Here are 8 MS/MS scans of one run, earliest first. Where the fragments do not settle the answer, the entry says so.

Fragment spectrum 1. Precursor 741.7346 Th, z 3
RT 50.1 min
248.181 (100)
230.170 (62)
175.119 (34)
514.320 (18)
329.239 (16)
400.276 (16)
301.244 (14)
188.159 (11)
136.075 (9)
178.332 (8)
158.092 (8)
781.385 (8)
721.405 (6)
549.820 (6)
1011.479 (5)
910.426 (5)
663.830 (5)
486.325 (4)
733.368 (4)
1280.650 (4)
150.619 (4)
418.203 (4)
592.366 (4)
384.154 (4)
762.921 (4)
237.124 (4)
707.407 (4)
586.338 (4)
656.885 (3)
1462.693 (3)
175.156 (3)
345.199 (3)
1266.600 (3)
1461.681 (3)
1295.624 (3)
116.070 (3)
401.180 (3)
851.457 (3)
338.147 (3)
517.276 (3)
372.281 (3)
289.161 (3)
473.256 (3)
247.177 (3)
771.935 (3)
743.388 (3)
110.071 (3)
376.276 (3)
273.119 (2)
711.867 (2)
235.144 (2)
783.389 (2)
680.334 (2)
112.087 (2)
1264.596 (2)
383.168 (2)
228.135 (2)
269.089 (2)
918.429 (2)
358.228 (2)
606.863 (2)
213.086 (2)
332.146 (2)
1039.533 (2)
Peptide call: [TMT6plex]-ARVANPSGNLTETYVQDR picked at isotope +3
Confidence: fairly confident
Peak labels: 112.087 is imm. R-NH3, 136.075 is imm. Y, 158.092 is y(1)-NH3, 175.119 is y(1), 230.170 is tag ion, 273.119 is y(2)-NH3, 332.146 is internal TET, 401.180 is y(3)-NH3, 418.203 is y(3), 517.276 is y(4), 680.334 is y(5), 781.385 is y(6), 910.426 is y(7), 1011.479 is y(8), 1295.624 is y(11), 1461.681 is y(13)-H2O, 1462.693 is y(13)-NH3

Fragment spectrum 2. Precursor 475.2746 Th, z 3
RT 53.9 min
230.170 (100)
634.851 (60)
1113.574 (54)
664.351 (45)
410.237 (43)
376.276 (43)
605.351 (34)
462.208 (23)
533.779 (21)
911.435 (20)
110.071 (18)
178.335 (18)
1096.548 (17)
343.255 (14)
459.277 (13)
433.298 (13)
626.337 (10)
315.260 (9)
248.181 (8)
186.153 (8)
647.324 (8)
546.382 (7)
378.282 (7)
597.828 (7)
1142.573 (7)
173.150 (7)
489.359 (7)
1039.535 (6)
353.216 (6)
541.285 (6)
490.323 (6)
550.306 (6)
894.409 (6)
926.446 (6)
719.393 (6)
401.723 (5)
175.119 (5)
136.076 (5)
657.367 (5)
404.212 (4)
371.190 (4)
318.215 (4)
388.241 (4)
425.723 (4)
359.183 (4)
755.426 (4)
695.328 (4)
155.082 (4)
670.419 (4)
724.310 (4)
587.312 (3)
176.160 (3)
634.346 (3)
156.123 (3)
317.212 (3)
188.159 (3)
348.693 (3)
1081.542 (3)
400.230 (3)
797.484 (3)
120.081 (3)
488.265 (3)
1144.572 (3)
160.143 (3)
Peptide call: no reliable match

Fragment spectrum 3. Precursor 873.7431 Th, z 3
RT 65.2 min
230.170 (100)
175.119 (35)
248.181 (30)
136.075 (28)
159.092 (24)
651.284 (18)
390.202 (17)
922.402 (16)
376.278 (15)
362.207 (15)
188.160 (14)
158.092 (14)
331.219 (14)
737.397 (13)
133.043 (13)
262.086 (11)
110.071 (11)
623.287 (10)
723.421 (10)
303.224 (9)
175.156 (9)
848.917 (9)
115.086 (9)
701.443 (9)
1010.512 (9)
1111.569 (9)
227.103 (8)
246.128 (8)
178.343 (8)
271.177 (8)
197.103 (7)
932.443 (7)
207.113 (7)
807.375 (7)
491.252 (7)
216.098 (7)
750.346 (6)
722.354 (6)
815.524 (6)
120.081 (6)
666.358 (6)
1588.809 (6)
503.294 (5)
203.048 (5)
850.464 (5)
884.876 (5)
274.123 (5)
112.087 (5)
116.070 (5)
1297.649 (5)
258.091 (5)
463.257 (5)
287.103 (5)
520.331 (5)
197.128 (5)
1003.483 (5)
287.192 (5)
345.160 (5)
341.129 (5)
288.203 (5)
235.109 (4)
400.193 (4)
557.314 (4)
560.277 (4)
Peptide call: [TMT6plex]-C[Carbamidomethyl]TC[Carbamidomethyl]VGN[Deamidated]GRGEWTC[Carbamidomethyl]IAYSQLR picked at isotope +1
Confidence: fairly confident
Peak labels: 112.087 is imm. R-NH3, 133.043 is imm. C(cam), 136.075 is imm. Y, 158.092 is y(1)-NH3, 159.092 is imm. W, 175.119 is y(1), 207.113 is internal AY-CO, 216.098 is internal SQ, 230.170 is tag ion, 235.109 is internal AY, 246.128 is internal C[Carbamidomethyl]I-CO, 262.086 is internal TC[Carbamidomethyl], 271.177 is y(2)-NH3, 274.123 is internal C[Carbamidomethyl]I, 288.203 is y(2), 345.160 is internal C[Carbamidomethyl]IA, 362.207 is a(1), 390.202 is b(1), 400.193 is internal GRGE, 463.257 is a(2), 491.252 is b(2), 503.294 is y(4), 623.287 is a(3), 651.284 is b(3), 666.358 is y(5), 722.354 is a(4), 737.397 is y(6), 750.346 is b(4), 807.375 is b(5), 848.917 is y(14)²⁺, 884.876 is b(13)²⁺, 922.402 is b(6), 1010.512 is y(8), 1111.569 is y(9), 1297.649 is y(10)

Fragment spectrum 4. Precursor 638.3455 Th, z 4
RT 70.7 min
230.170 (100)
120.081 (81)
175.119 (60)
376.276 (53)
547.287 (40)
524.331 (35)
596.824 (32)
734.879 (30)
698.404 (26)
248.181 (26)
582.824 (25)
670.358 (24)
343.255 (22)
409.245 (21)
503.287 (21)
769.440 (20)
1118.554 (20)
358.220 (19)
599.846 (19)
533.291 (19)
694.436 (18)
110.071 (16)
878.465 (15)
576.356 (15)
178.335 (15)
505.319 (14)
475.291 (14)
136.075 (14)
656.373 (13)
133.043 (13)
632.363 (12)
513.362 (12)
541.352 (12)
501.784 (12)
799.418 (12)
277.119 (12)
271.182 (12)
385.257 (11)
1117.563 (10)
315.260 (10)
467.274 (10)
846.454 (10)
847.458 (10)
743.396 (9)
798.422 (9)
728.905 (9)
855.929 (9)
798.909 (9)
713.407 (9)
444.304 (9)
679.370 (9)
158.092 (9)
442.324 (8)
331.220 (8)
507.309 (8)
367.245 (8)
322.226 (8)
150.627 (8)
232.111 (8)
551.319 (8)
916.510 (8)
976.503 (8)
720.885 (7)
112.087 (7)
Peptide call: [TMT6plex]-TIRDAFC[Carbamidomethyl]VFEQNQGLPLRR picked at isotope +1
Confidence: confident
Peak labels: 112.087 is imm. R-NH3, 120.081 is imm. F, 133.043 is imm. C(cam), 158.092 is y(1)-NH3, 175.119 is y(1), 230.170 is tag ion, 271.182 is y(4)²⁺, 277.119 is internal FE, 331.220 is b(1), 358.220 is b(4)²⁺, 367.245 is internal PLR, 444.304 is b(2), 467.274 is b(6)²⁺, 524.331 is y(4)-NH3, 541.352 is y(4), 547.287 is b(7)²⁺, 596.824 is b(8)²⁺, 670.358 is b(9)²⁺, 679.370 is y(11)²⁺, 694.436 is y(6)-NH3, 698.404 is b(4)-NH3, 728.905 is y(12)²⁺, 734.879 is b(10)²⁺, 769.440 is b(5)-NH3, 798.909 is b(11)²⁺, 855.929 is b(12)²⁺, 916.510 is b(6)-NH3

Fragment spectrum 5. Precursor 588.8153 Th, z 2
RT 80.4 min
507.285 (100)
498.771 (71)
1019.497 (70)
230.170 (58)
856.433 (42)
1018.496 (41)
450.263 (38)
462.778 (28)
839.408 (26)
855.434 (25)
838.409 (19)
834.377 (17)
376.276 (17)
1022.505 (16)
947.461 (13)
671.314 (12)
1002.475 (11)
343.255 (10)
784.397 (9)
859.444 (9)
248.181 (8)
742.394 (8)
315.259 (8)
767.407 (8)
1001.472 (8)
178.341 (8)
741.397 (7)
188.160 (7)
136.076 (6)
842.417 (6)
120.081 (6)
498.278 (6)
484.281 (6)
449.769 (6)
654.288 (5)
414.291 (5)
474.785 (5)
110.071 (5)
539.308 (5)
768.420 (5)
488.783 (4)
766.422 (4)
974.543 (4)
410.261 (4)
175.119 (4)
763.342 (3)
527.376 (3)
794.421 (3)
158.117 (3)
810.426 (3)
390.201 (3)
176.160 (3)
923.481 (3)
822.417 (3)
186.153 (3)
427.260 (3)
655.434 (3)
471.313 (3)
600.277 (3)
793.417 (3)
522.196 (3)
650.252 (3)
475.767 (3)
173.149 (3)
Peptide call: no reliable match

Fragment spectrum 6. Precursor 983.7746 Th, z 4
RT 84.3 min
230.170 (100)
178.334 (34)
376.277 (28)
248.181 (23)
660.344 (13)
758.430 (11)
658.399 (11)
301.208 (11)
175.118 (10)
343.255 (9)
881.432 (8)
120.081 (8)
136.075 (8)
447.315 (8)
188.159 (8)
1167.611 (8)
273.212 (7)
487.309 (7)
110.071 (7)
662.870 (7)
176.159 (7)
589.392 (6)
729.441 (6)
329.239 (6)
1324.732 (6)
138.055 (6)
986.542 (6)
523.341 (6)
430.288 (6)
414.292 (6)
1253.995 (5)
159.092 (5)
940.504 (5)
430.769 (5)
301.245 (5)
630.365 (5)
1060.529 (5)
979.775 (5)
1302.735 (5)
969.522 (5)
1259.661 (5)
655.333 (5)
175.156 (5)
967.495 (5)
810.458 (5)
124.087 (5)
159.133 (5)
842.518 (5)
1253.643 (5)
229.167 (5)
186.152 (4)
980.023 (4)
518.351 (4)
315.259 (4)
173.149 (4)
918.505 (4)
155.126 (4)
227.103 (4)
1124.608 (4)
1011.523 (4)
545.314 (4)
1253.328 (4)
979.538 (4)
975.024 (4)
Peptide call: [TMT6plex]-ALSEQINIFFDYSGRDLEDK[TMT6plex]EGEIQAGAK[TMT6plex] picked at isotope +1
Confidence: doubtful
Alternative assignments: [TMT6plex]-ALSEQIN[Deamidated]IFFDYSGRDLEDK[TMT6plex]EGEIQAGAK[TMT6plex] - doubtful
Peak labels (first sequence): 120.081 is imm. F, 136.075 is imm. Y, 230.170 is tag ion, 273.212 is a(1), 301.208 is b(1), 376.277 is y(1), 414.292 is b(2), 430.288 is y(2)-NH3, 447.315 is y(2), 487.309 is y(3)-NH3, 630.365 is b(4), 758.430 is b(5)

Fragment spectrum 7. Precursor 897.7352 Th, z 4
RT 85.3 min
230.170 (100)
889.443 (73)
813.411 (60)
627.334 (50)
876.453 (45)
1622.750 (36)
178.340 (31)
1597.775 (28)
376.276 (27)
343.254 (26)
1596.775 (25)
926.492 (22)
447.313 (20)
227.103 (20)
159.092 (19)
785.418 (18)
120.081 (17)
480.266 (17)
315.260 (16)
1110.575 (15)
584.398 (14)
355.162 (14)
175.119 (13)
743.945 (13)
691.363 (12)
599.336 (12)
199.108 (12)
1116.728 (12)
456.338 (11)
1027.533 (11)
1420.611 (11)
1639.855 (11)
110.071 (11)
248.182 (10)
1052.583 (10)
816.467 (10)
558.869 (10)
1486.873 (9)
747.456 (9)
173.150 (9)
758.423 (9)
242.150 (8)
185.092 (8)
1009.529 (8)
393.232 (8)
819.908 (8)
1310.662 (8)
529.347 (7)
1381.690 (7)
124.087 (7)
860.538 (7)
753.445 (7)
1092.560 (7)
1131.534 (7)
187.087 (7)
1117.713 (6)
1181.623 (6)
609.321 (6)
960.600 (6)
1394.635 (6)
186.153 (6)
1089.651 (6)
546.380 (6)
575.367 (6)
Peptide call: unidentified

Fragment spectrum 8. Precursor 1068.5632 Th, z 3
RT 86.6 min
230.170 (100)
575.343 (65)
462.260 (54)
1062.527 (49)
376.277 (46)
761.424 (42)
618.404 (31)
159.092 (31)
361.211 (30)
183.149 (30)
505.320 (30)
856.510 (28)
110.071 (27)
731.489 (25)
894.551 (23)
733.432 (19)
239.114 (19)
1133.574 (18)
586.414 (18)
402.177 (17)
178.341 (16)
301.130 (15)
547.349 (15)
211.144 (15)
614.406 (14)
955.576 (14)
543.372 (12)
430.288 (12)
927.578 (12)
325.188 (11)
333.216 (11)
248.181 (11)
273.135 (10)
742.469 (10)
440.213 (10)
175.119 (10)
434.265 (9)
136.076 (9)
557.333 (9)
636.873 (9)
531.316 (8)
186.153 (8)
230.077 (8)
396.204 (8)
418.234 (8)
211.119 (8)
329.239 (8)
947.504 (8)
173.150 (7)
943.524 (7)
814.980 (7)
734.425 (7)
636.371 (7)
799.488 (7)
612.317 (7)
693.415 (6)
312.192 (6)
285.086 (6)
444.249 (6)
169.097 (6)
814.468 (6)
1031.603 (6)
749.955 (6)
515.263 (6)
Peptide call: [TMT6plex]-MTLWWDAPLNDGC[Carbamidomethyl]APITHYIIEK[TMT6plex] picked at isotope +1
Confidence: fairly confident
Peak labels: 110.071 is imm. H, 136.076 is imm. Y, 159.092 is imm. W, 169.097 is internal AP, 183.149 is internal PL-CO, 211.119 is internal TH-CO, 211.144 is internal PL, 230.077 is internal ND, 230.170 is tag ion, 239.114 is internal TH, 273.135 is internal HY-CO, 301.130 is internal HY, 312.192 is internal PIT, 325.188 is internal PLN, 333.216 is a(1), 361.211 is b(1), 376.277 is y(1), 402.177 is internal THY, 434.265 is a(2), 440.213 is internal PLND, 444.249 is b(2)-H2O, 462.260 is b(2), 505.320 is y(2), 515.263 is internal ITHY, 547.349 is a(3), 557.333 is b(3)-H2O, 575.343 is b(3), 612.317 is internal PITHY, 618.404 is y(3), 731.489 is y(4), 733.432 is a(4), 761.424 is b(4), 894.551 is y(5), 947.504 is b(5), 1031.603 is y(6), 1062.527 is b(6), 1133.574 is b(7)

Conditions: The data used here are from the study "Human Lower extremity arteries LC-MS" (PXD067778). Sampled organism(s): Homo sapiens. Experimental condition: material: lower extremity artery. The enzyme used for digestion was trypsin. Mass spectrometer TripleTOF 5600, fragmentation HCD.